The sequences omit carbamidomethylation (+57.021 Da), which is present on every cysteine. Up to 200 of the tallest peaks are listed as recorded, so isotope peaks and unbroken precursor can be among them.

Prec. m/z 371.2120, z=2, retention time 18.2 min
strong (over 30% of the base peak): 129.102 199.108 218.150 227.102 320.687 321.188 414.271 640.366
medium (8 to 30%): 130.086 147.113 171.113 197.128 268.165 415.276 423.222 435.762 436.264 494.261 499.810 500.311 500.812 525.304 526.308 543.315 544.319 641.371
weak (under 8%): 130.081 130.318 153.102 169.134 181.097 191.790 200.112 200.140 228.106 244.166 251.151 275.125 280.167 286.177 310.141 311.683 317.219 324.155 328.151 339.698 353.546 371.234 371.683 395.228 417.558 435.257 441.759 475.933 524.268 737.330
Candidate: TPEPVAK
Confidence: almost certain
Other possibilities: none
Modifications: none
Molecular formula: C33H56N8O11
Error: +3.5 ppm
Organism: Trichoplusia ni
Precursor neutral mass: 740.409 Da
Stretches of unproven order: none
Marked peaks:
320.687	y6^2
414.271	y4
199.108	b2
227.102	int PE
640.366	y6
321.188	y6^2 iso1
218.150	y2
129.102	y1-18
525.304	y5-18
171.113	a2
543.315	y5
147.113	y1
268.165	int PVA
130.086	y1-17
197.128	int PV
641.371	y6 iso1
415.276	y4 iso1
494.261	int PEPVA
423.222	int PEPV
544.319	y5 iso1
526.308	y5-18 iso1
169.134	int PV-28
317.219	y3
181.097	b2-18
228.106	int PE iso1
200.112	b2 iso1
324.155	int PEP
310.141	b3-18
311.683	y6-18^2
524.268	b5
200.140	y2-18
328.151	b3

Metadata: Organism(s): Trichoplusia ni. Conditions of this sample: strain: High Five cells; material: purified recombinant human UBR4/KCMF1/CALM1 complex with copurified insect proteins; extract: HisTrap affinity and size-exclusion purification. Cleaved with trypsin. Acquired on Orbitrap Exploris 480 with HCD.